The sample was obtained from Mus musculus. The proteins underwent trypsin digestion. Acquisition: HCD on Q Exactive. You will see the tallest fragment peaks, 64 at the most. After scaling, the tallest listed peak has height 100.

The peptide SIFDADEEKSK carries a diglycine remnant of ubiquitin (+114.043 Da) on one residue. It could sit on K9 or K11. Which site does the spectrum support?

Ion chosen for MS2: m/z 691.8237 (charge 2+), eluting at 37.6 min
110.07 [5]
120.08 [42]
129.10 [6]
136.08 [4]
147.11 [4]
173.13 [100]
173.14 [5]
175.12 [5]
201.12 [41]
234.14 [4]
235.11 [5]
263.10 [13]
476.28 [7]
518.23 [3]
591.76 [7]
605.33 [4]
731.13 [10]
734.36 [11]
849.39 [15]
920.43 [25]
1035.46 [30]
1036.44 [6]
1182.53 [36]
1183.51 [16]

K9 bears the modification, and the peptide is SIFDADEEK(gg)SK. The ions y1+ at 147.11 and y2+ at 234.14 fit K9 and not K11.

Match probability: 0.99
Fragment ions: F immonium 120.08; y1-H2O+ 129.10; y1+ 147.11; a2+ 173.13; b2+ 201.12; y2+ 234.14; int(FD-CO) 235.11; int(FD) 263.10; y3+ 476.28; y8++ 518.23; y9++ 591.76; y4+ 605.33; y5+ 734.36; y6+ 849.39; y7+ 920.43; y8+ 1035.46; y9+ 1182.53